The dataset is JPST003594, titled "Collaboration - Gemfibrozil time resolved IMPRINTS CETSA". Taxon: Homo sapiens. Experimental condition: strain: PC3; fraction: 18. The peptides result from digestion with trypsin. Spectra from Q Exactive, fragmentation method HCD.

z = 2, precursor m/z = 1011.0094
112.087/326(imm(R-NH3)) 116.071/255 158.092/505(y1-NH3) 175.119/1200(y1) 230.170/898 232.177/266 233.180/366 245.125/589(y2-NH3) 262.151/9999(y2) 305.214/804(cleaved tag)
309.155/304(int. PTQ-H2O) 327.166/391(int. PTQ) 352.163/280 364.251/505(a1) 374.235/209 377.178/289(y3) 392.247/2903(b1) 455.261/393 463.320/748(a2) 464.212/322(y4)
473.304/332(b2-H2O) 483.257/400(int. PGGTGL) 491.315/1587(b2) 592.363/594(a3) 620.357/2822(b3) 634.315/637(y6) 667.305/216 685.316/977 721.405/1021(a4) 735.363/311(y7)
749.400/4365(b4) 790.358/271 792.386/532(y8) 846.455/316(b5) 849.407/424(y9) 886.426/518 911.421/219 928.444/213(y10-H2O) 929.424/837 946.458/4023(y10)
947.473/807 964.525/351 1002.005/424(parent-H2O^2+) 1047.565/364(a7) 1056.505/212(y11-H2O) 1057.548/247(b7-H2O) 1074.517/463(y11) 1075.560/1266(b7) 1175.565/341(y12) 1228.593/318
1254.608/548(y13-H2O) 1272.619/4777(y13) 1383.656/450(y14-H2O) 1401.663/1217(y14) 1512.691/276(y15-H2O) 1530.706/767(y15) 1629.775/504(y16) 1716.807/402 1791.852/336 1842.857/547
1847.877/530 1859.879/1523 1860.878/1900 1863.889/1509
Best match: [TMTpro]-SVEEPTQPGGTGLSDSR
P(correct): 99%
Lower-ranked matches: none
Formula: C77[13C]7H138N22[15N]2O33; Theoretical neutral mass: 2020.0034 Da; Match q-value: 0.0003; Species: Homo sapiens; Neutral mass: 2020.004 Da; Order taken from the database: G12-L13